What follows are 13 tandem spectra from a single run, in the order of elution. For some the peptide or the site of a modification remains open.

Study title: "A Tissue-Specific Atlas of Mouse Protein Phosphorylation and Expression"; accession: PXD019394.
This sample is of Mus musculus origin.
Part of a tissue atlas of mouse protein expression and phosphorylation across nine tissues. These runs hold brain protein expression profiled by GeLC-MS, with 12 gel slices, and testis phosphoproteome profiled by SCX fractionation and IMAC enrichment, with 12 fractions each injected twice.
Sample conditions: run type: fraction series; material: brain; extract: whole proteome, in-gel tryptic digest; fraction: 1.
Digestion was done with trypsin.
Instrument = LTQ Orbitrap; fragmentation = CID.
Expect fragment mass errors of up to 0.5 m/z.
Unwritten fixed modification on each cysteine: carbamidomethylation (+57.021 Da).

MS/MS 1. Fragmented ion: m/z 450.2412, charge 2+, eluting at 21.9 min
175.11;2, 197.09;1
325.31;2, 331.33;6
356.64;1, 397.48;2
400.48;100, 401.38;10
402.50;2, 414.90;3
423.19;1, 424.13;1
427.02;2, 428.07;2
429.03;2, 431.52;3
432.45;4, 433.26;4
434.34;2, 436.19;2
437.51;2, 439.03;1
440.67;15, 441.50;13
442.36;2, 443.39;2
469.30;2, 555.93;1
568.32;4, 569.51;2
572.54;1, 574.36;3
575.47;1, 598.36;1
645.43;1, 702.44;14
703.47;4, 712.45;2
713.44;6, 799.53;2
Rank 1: VPGAQDGVR at M+1 - 0.90
Ions assigned: 331.33 y3+ | 574.36 y5+ | 702.44 y7+ | 400.48 y8++ | 325.31 b4+ | 568.32 b6+ | 440.67 prec-H2O++ | 569.51 b6+ M+1 | 575.47 y5+ M+1 | 703.47 y7+ M+1

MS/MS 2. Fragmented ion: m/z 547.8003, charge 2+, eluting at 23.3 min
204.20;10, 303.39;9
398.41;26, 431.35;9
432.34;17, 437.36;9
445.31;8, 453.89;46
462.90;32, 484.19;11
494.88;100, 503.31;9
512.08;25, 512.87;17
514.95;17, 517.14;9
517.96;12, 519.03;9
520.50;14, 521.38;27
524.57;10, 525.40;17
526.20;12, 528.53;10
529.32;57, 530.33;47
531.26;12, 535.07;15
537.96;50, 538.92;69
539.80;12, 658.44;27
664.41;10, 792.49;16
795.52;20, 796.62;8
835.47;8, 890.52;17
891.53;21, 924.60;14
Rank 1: AVEHNIQVGK - 0.99
Ions assigned: 204.20 y2+ | 303.39 y3+ | 431.35 y4+ | 658.44 y6+ | 795.52 y7+ | 398.41 y7++ | 924.60 y8+ | 462.90 y8++ | 437.36 b4+ | 664.41 b6+ | 792.49 b7+ | 891.53 b8+ | 453.89 y8-H2O++ | 538.92 prec-H2O++ | 796.62 y7+ M+1

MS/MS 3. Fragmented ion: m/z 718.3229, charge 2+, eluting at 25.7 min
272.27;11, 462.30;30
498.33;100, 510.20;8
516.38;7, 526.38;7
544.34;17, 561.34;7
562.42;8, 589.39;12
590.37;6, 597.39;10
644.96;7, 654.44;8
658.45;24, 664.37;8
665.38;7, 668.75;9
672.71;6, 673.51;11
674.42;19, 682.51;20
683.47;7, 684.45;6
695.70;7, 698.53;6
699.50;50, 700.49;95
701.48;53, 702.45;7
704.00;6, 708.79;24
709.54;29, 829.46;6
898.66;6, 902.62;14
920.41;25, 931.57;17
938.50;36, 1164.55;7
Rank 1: TSSTQCSSVPEPR - 0.90
Ions assigned: 272.27 y2+ | 498.33 y4+ | 597.39 y5+ | 931.57 y8+ | 665.38 b6+ | 938.50 b9+ | 1164.55 b11+ | 920.41 b9-H2O+ | 709.54 prec-H2O++

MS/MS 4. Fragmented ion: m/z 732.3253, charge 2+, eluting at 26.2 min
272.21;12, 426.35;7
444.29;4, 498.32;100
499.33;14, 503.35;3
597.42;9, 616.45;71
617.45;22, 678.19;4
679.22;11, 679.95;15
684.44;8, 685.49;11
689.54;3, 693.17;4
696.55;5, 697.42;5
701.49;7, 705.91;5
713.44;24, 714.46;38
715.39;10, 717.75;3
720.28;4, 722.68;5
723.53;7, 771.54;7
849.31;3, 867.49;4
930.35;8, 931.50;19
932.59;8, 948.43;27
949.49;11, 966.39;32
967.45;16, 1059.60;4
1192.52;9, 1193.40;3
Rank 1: TSDTQCSSVPEPR - 0.99
Ions assigned: 272.21 y2+ | 498.32 y4+ | 597.42 y5+ | 684.44 y6+ | 771.54 y7+ | 931.50 y8+ | 1059.60 y9+ | 693.17 b6+ | 867.49 b8+ | 966.39 b9+ | 1192.52 b11+ | 849.31 b8-H2O+ | 948.43 b9-H2O+ | 723.53 prec-H2O++ | 499.33 y4+ M+1 | 932.59 y8+ M+1 | 949.49 b9-H2O+ M+1 | 967.45 b9+ M+1 | 1193.40 b11+ M+1

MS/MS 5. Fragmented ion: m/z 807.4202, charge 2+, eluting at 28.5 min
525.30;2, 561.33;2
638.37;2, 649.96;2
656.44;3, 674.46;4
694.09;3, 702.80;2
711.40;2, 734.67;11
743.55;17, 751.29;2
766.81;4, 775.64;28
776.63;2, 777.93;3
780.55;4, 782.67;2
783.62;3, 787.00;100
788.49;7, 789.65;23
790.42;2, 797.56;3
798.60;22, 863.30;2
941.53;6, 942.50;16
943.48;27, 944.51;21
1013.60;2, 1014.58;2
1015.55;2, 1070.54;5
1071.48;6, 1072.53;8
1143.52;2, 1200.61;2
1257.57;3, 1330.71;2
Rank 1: KVM[+15.9949]SQEIQEQLHK - 0.99
Ions assigned: 525.30 y4+ | 694.09 y11++ | 743.55 y12++ | 1330.71 b11+ | 942.50 b8-H2O+ | 943.48 b8-NH3+ | 1071.48 b9-H2O+ | 1072.53 b9-NH3+ | 1200.61 b10-NH3+ | 734.67 b12++ or y12-H2O++ | 798.60 prec-H2O++

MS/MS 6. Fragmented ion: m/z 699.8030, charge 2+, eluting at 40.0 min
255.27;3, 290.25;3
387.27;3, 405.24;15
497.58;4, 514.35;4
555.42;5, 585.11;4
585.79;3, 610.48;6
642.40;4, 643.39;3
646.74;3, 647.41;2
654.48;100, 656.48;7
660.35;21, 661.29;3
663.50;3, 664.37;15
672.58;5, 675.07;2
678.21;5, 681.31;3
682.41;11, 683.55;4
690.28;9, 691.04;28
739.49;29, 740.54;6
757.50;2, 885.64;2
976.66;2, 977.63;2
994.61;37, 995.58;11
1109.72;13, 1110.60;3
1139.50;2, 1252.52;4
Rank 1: CEDPGTPQFGYK - 0.99
Ions assigned: 514.35 y4+ | 739.49 y6+ | 994.61 y9+ | 1109.72 y10+ | 555.42 y10++ | 290.25 b2+ | 405.24 b3+ | 660.35 b6+ | 757.50 b7+ | 1252.52 b11+ | 976.66 y9-H2O+ | 387.27 b3-H2O+ | 691.04 prec-H2O++ | 661.29 b6+ M+1 | 740.54 y6+ M+1 | 995.58 y9+ M+1 | 1110.60 y10+ M+1

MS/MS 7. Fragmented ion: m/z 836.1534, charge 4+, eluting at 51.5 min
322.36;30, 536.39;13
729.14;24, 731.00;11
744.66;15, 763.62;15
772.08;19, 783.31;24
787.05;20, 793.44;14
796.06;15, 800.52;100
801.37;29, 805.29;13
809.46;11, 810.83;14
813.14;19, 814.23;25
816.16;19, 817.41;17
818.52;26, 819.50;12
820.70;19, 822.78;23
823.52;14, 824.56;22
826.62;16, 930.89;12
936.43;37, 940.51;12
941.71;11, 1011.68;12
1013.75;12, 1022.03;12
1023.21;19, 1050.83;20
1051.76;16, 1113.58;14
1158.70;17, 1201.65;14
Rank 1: FLSGTSPHGTNQHSPQVGPTATQAM[+15.9949]QEFLTR - 0.60
Ions assigned: 536.39 y4+ | 793.44 y6+ | 940.51 y7+ | 1011.68 y8+ | 1201.65 b24++ | 936.43 b27+++ | 824.56 y15-H2O++ | 809.46 b8-H2O+

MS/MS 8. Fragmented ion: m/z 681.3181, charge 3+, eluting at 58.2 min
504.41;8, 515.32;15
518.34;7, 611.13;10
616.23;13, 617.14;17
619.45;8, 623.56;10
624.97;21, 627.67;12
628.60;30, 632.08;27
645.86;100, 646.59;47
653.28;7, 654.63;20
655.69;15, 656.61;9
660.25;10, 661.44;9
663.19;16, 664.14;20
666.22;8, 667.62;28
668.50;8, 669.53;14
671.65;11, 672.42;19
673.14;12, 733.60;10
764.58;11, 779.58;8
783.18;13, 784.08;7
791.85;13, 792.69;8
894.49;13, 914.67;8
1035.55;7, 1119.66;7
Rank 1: SDASVSNAGFVIDYTENPR - 0.99
Ions assigned: 515.32 y4+ | 616.23 y5+ | 779.58 y6+ | 894.49 y7+ | 504.41 y8++ | 627.67 y10++ | 791.85 y14++ | 1035.55 b11+ | 518.34 b11++ | 764.58 b15++ | 623.56 b13-H2O++

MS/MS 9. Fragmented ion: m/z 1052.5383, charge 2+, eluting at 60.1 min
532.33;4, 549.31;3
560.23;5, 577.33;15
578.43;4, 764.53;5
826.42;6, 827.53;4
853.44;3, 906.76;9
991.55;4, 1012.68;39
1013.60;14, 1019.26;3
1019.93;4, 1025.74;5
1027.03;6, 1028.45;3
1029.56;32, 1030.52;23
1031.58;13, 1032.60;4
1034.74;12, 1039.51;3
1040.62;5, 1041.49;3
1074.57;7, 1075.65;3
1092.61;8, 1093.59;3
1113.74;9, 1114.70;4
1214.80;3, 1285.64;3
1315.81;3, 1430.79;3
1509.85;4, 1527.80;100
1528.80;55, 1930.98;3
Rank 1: YEANVPDTTTPGTELLQVR - 0.90
Ions assigned: 1012.68 y9+ | 1113.74 y10+ | 1214.80 y11+ | 1315.81 y12+ | 1430.79 y13+ | 1527.80 y14+ | 764.53 y14++ | 906.76 y17++ | 577.33 b5+ | 991.55 b9+ | 1092.61 b10+ | 1509.85 y14-H2O+ | 560.23 b5-NH3+ | 1074.57 b10-H2O+ | 549.31 a5+ | 578.43 b5+ M+1 | 1013.60 y9+ M+1 | 1093.59 b10+ M+1 | 1114.70 y10+ M+1 | 1528.80 y14+ M+1

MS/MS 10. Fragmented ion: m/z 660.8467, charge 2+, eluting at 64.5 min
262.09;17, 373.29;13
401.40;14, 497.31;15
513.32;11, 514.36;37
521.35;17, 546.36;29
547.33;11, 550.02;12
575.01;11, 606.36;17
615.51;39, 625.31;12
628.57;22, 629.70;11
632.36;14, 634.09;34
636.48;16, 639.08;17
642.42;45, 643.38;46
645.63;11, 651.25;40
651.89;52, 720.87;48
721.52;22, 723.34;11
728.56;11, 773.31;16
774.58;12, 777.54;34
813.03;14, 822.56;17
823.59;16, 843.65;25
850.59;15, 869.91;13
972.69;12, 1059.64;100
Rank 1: TCSEDLTLLLR - 0.99
Ions assigned: 401.40 y3+ | 514.36 y4+ | 615.51 y5+ | 728.56 y6+ | 843.65 y7+ | 972.69 y8+ | 1059.64 y9+ | 262.09 b2+ | 497.31 y4-NH3+ | 651.89 prec-H2O++

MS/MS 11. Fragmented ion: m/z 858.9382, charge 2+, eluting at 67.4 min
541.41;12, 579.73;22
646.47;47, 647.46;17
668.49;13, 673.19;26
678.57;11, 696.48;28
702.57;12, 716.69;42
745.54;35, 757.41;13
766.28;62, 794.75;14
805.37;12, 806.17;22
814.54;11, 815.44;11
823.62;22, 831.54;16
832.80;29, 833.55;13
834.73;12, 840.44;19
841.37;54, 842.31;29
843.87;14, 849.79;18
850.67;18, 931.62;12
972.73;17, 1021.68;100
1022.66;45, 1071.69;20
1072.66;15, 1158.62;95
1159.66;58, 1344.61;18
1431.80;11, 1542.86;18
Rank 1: SVVSWHYLVNEIDR - 0.99
Ions assigned: 646.47 y5+ | 745.54 y6+ | 1021.68 y8+ | 1158.62 y9+ | 673.19 y10++ | 1431.80 y11+ | 716.69 y11++ | 766.28 y12++ | 696.48 b6+ | 972.73 b8+ | 1071.69 b9+ | 1542.86 b13+ | 541.41 b5-H2O+ | 678.57 b6-H2O+ | 668.49 a6+ | 831.54 a7+ | 647.46 y5+ M+1 | 1022.66 y8+ M+1 | 1072.66 b9+ M+1 | 1159.66 y9+ M+1

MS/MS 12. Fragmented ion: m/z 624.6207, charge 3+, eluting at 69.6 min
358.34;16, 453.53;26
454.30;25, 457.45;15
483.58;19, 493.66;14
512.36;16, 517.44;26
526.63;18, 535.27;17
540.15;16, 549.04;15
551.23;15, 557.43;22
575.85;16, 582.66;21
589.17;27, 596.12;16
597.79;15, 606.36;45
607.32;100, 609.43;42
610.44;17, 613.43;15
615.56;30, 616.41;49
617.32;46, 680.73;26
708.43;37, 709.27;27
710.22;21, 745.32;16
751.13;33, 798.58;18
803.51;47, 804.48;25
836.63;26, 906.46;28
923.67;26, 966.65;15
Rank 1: VQESISDFYWYYSGK - 0.90
Ions assigned: 454.30 y4+ | 617.32 y5+ | 803.51 y6+ | 906.46 b8+ | 535.27 b9++ | 616.41 a6+ | 557.43 y8++ or b5+ | 804.48 y6+ M+1

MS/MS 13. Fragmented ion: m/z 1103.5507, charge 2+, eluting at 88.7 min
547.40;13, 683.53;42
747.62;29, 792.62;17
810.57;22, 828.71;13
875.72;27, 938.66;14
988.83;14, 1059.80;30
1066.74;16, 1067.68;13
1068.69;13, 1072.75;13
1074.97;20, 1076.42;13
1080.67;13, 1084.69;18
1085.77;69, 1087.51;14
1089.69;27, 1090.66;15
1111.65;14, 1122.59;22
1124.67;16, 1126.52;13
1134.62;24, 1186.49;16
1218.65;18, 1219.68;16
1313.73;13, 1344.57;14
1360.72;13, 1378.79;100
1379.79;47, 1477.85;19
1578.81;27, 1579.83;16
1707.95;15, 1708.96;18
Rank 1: EQQIETVCETIQSLVDSVK - 0.99
Ions assigned: 547.40 y5+ | 747.62 y7+ | 875.72 y8+ | 1089.69 y10+ | 1378.79 y12+ | 1477.85 y13+ | 1578.81 y14+ | 1707.95 y15+ | 1072.75 y10-NH3+ | 1360.72 y12-H2O+ | 810.57 b7-H2O+ | 1313.73 b11-H2O+ | 1218.65 b10+ or y11+ | 1090.66 y10+ M+1 | 1379.79 y12+ M+1 | 1579.83 y14+ M+1 | 1708.96 y15+ M+1